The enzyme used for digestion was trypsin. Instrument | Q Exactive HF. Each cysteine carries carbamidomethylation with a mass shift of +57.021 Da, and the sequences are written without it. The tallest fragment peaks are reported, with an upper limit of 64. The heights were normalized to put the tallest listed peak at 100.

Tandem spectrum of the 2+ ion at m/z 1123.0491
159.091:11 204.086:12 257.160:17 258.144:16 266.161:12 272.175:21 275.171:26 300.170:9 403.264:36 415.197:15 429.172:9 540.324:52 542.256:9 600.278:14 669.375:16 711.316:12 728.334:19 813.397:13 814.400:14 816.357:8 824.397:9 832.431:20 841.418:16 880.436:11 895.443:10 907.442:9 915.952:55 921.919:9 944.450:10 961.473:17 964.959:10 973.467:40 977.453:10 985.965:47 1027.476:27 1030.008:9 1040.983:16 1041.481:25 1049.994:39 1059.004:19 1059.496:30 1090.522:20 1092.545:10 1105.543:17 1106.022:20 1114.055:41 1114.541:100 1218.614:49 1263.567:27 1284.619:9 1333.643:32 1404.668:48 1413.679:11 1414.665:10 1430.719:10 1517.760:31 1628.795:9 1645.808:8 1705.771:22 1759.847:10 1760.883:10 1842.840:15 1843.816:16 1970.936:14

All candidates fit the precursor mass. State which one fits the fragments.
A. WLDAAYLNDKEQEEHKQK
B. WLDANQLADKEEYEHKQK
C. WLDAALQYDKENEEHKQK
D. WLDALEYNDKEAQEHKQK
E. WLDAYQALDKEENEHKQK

B: WLDANQLADKEEYEHKQK. Compare the matched b and y ions: 17 for A, 31 for B, 21 for C, 18 for D and 21 for E.

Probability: 99%
Ions assigned: precursor-NH3++ = 1114.541 | y15++ = 915.952 | y4 = 540.324 | y9 = 1218.614 | y11 = 1404.668 | b16++ = 985.965 | precursor-H2O++ = 1114.055 | y16++ = 973.467 | b17++ = 1049.994 | y3 = 403.264 | y10 = 1333.643 | y12 = 1517.760 | b9 = 1027.476 | y2 = 275.171 | b17-NH3++ = 1041.481 | b14 = 1705.771 | a2 = 272.175 | y6 = 832.431 | y8 = 1090.522 | b6 = 728.334 | y2-H2O = 257.160 | y7 = 961.473 | b7 = 841.418 | y5 = 669.375 | b17-H2O++ = 1040.983 | y2-NH3 = 258.144 | b3 = 415.197 | b15 = 1842.840 | b5 = 600.278 | b16 = 1970.936 | y13-H2O++ = 814.400 | int HK = 266.161 | b6-NH3 = 711.316 | b12 = 1413.679 | y14++ = 880.436 | W immonium = 159.091 | b16-NH3++ = 977.453 | y16-NH3++ = 964.959 | y7-NH3 = 944.450 | b8-NH3 = 895.443 | y14 = 1759.847 | b15++ = 921.919 | y17++ = 1030.008 | b7-NH3 = 824.397 | b2 = 300.170 | y13-NH3 = 1628.795 | int DANQ = 429.172 | b11 = 1284.619 | y15-NH3++ = 907.442 | y13 = 1645.808